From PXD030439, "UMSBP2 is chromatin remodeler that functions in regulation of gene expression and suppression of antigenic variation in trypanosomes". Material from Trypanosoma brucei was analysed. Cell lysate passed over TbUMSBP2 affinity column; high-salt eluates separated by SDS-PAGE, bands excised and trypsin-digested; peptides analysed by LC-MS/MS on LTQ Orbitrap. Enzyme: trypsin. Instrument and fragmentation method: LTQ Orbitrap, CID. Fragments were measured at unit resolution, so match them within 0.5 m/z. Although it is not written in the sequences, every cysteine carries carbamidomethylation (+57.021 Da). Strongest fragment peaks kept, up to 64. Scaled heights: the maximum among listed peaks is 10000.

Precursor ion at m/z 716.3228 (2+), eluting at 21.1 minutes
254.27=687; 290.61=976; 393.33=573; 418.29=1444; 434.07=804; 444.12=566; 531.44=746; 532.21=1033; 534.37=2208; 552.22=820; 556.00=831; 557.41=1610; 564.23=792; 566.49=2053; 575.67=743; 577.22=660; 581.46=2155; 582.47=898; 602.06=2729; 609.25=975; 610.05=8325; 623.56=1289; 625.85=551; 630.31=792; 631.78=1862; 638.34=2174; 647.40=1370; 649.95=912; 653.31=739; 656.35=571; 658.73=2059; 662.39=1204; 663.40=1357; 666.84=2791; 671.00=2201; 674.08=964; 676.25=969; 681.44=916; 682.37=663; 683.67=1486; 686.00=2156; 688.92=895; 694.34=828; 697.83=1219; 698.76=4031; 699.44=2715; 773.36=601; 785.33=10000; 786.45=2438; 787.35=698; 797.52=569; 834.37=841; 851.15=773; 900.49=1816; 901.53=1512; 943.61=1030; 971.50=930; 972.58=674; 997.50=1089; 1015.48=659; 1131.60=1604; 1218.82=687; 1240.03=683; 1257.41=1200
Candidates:
1. VNSCADGFYKDR [0.99]
Elemental formula: C60H90N18O21S | Precursor mass error: +4.3 ppm | Matched intensity: 46% | Bond coverage: 9 of 11 | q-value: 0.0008 | Protein: Hygromycin resistance protein (Tb427.BES40.1, B3GVC2) | Taxon: Trypanosoma brucei | Residues the ladder does not order: G7-F8, K10-D11
Explained peaks: 393.33: y6²⁺, 418.29: y3, 444.12: b4-NH3, 532.21: b5, 564.23: y4-NH3, 566.49: y9²⁺, 581.46: y4, 582.47: y4 isotope, 610.05: y10²⁺, 630.31: b6-NH3, 647.40: b6, 666.84: y11²⁺, 785.33: y6, 786.45: y6 isotope, 834.37: b8-NH3, 900.49: y7, 971.50: y8, 972.58: y8 isotope, 997.50: b9-NH3, 1131.60: y9, 1218.82: y10, 1257.41: b11